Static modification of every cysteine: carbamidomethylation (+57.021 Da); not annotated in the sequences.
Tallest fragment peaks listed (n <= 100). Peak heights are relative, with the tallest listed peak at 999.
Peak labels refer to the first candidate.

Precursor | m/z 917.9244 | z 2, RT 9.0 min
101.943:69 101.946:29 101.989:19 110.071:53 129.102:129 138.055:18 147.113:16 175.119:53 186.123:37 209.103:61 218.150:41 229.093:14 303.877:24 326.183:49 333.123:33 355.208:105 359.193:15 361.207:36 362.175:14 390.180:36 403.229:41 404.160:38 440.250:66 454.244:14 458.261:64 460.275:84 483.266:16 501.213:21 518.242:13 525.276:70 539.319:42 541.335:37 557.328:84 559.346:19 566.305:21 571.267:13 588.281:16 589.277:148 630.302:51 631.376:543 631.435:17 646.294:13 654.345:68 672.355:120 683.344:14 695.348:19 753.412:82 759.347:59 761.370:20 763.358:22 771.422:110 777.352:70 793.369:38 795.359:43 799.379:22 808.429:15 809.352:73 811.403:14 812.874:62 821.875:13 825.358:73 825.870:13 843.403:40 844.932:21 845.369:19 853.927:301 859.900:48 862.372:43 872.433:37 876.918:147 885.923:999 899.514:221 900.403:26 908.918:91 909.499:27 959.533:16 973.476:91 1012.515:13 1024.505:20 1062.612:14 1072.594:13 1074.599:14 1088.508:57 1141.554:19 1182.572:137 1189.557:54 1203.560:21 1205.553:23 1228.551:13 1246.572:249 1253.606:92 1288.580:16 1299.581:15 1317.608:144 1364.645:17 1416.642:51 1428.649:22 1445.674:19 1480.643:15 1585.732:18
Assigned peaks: 147.113: y1 | 218.150: y2 | 355.208: y3 | 483.266: y4 | 630.302: y5 | 759.347: y6 | 872.433: y7 | 973.476: y8 | 1088.508: y9 | 1189.557: y10 | 1246.572: y11 | 1317.608: y12 | 1445.674: y13 | 825.358: y15(2+) | 186.123: b2 | 390.180: b4 | 518.242: b5 | 589.277: b6 | 646.294: b7 | 862.372: b9 | 1205.553: b12 | 1480.643: b14 | 809.352: b15(2+) | 129.102: y1-H2O | 566.305: y5-CH4SO | 695.348: y6-CH4SO | 808.429: y7-CH4SO | 1024.505: y9-CH4SO | 1182.572: y11-CH4SO | 1228.551: y11-H2O | 1253.606: y12-CH4SO | 1428.649: y13-NH3 | 1585.732: y15-CH4SO | 793.369: y15-CH4SO(2+) | 326.183: b4-CH4SO | 501.213: b5-NH3 | 525.276: b6-CH4SO | 571.267: b6-H2O | 683.344: b8-CH4SO | 1141.554: b12-CH4SO | 1288.580: b13-CH4SO | 1416.642: b14-CH4SO | 885.923: p-CH4SO(2+) | 908.918: p-H2O(2+) | 333.123: internal GM(+15.99)Q | 404.160: internal GM(+15.99)QA | 110.071: immonium H
Best candidate: GKGM(+15.99)QAGTDTLEM(+15.99)QHAK (confident)
Modified residues: oxidation on M4 and oxidation on M13
Calculated monoisotopic mass: 1833.8349 Da
Explained intensity: 53%

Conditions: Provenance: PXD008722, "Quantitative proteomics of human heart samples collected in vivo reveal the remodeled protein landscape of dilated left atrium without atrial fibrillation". Source organism: Homo sapiens. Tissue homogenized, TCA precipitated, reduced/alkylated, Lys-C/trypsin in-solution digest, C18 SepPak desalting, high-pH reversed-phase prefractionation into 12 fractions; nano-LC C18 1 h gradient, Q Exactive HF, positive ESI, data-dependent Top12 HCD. Recorded for this sample: material: right atrium biopsy; clinical group: mitral valve regurgitation; fraction: 10. Enzyme: trypsin. Precursor fragmentation: HCD.